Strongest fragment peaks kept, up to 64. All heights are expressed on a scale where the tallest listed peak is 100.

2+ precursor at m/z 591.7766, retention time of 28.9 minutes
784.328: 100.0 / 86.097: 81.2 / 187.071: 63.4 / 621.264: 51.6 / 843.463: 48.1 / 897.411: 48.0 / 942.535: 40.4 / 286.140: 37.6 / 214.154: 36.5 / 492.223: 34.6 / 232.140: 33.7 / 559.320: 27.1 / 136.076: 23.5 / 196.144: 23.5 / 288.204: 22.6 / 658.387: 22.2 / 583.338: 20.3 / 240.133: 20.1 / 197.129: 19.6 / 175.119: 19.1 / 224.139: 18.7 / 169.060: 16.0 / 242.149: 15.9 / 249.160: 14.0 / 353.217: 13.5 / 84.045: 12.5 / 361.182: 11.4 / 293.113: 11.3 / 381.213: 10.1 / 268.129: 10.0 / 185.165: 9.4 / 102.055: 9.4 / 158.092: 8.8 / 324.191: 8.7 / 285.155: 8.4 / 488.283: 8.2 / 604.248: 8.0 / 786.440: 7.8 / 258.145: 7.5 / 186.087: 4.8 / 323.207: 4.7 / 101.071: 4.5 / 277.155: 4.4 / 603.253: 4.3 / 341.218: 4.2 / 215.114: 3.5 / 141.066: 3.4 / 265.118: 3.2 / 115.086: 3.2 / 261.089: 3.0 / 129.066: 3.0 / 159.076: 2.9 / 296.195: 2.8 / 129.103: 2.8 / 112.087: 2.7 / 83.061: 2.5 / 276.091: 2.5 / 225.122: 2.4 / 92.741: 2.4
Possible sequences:
* EGVLYEMEGR	very strong, 99%
Monoisotopic mass: 1181.5387 Da; Mass error: -0.0 ppm; Matched intensity: 60%; Bonds covered: 8 of 9; Observed mass: 1181.539 Da
Fragment ions:
784.328: 100.0 <y6> / 86.097: 81.2 <Imm-L/I> / 187.071: 63.4 <b2> / 621.264: 51.6 <y5> / 843.463: 48.1 <?> / 897.411: 48.0 <y7> / 942.535: 40.4 <?> / 286.140: 37.6 <b3> / 214.154: 36.5 <?> / 492.223: 34.6 <y4> / 232.140: 33.7 <y2> / 559.320: 27.1 <?> / 136.076: 23.5 <Imm-Y> / 196.144: 23.5 <?> / 288.204: 22.6 <?> / 658.387: 22.2 <?> / 583.338: 20.3 <?> / 240.133: 20.1 <?> / 197.129: 19.6 <?> / 175.119: 19.1 <y1> / 224.139: 18.7 <?> / 169.060: 16.0 <b2-H2O> / 242.149: 15.9 <?> / 249.160: 14.0 <int. LY-CO> / 353.217: 13.5 <?> / 84.045: 12.5 <Imm-E-H2O> / 361.182: 11.4 <y3> / 293.113: 11.3 <int. YE> / 381.213: 10.1 <b4-H2O> / 268.129: 10.0 <b3-H2O> / 185.165: 9.4 <?> / 102.055: 9.4 <a1> / 158.092: 8.8 <y1-NH3> / 324.191: 8.7 <?> / 285.155: 8.4 <?> / 488.283: 8.2 <?> / 604.248: 8.0 <?> / 786.440: 7.8 <?> / 258.145: 7.5 <a3> / 186.087: 4.8 <?> / 323.207: 4.7 <?> / 101.071: 4.5 <?> / 277.155: 4.4 <int. LY> / 603.253: 4.3 <y5-H2O> / 341.218: 4.2 <?> / 215.114: 3.5 <y2-NH3> / 141.066: 3.4 <?> / 265.118: 3.2 <int. YE-CO> / 115.086: 3.2 <?> / 261.089: 3.0 <int. EM> / 129.066: 3.0 <?> / 159.076: 2.9 <a2> / 296.195: 2.8 <?> / 129.103: 2.8 <?> / 112.087: 2.7 <Imm-R-NH3> / 83.061: 2.5 <?> / 276.091: 2.5 <?> / 225.122: 2.4 <?> / 92.741: 2.4 <?>

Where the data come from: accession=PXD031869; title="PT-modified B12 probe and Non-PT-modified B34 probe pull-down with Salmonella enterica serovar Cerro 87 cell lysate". The sample was taken from Salmonella enterica subsp. enterica serovar Cerro. Sample conditions: strain: Cerro 87; material: cell lysate pull-down; medium: LB; treatment: PT-modified DNA probe B12 pull-down. The peptides result from digestion with trypsin. Data were collected on Q Exactive.